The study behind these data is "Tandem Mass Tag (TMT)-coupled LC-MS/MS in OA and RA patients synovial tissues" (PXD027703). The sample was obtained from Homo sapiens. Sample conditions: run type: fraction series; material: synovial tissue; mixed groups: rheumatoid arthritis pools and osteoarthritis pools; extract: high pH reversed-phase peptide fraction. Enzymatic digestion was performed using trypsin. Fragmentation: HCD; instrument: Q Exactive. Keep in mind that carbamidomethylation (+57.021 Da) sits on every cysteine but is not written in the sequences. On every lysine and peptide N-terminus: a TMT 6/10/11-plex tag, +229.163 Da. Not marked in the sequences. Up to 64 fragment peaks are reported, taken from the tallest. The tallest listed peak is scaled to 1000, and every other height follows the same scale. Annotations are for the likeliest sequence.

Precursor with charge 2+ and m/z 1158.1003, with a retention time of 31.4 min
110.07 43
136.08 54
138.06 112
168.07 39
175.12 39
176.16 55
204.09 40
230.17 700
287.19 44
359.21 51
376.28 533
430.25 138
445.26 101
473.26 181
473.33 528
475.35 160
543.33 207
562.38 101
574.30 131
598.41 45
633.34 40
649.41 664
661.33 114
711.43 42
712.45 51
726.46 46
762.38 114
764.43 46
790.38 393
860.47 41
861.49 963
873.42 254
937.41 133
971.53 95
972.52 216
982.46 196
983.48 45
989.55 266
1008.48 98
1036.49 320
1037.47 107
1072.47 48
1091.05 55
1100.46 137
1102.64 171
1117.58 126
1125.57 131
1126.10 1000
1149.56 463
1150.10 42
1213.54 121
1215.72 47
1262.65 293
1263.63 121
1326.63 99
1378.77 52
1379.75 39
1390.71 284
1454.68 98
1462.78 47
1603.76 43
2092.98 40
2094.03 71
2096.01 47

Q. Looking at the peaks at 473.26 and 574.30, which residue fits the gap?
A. The separation is 101.04, consistent with threonine (T) at residue mass 101.05.

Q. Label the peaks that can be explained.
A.
| m/z | ion |
|---|---|
| 136.08 | imm(Y) |
| 230.17 | tag ion |
| 287.19 | b1 |
| 376.28 | y1 |
| 445.26 | a3 |
| 473.26 | b3 |
| 475.35 | y2 |
| 562.38 | y3 |
| 574.30 | b4 |
| 633.34 | a5 |
| 649.41 | y4 |
| 661.33 | b5 |
| 762.38 | a6 |
| 764.43 | y5 |
| 790.38 | b6 |
| 861.49 | y6 |
| 873.42 | b7-CH4SO |
| 937.41 | b7 |
| 971.53 | y7-H2O |
| 972.52 | y7-NH3 |
| 989.55 | y7 |
| 1036.49 | b8-CH4SO |
| 1100.46 | b8 |
| 1102.64 | y8 |
| 1126.10 | prec-CH4SO(2+) |
| 1149.56 | prec-NH3(2+) |
| 1213.54 | b9 |
| 1215.72 | y9 |
| 1262.65 | b10-CH4SO |
| 1326.63 | b10 |
| 1378.77 | y10 |
| 1390.71 | b11-CH4SO |
| 1454.68 | b11 |

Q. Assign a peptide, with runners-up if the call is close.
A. GGETSEM(ox)YLIQPDSSVK (99%)

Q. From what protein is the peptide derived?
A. Fibrinogen beta chain (FGB, P02675), residues 248 to 264.

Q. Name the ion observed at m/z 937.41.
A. Peak m/z 937.41 -> b7: the first 7 residues (GGETSEM), charge 1+.

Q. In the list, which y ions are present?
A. y1, y2, y3, y4, y5, y6, y7, y8, y9 and y10.